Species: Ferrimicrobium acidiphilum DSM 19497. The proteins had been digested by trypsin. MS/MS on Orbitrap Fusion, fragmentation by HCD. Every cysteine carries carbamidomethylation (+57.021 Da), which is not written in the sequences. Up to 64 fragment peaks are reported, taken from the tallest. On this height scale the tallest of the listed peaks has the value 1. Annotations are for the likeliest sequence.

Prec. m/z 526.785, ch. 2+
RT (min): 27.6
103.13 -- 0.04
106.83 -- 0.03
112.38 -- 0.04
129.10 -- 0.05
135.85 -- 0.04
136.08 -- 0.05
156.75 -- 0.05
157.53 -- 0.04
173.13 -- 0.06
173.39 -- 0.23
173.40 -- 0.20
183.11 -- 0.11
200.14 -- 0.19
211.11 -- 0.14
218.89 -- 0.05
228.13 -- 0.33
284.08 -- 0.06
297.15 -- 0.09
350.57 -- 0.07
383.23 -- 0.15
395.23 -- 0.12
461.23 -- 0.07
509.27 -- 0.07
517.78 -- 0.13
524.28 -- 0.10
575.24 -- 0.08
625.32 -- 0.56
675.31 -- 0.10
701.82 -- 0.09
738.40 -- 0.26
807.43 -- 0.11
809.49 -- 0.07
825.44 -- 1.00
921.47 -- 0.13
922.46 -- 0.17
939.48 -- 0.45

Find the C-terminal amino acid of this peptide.
K = lysine.

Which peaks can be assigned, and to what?
395.23: y3
625.32: y5
738.40: y6
825.44: y7
939.48: y8
228.13: b2
129.10: y1-H2O
807.43: y7-H2O
921.47: y8-H2O
922.46: y8-NH3
211.11: b2-NH3
297.15: b3-H2O
200.14: a2
517.78: p-H2O++

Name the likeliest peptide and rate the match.
LNSLTEFTK [99%]

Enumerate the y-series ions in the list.
y3, y5, y6, y7 and y8.

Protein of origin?
Putative amino acid permease YhdG (yhdG, A0A0D8FTK6), residues 68 to 76.

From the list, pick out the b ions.
b2.

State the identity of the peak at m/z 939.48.
The peak at m/z 939.48 comes from y8, that is, the last 8 residues (NSLTEFTK), charge 1+.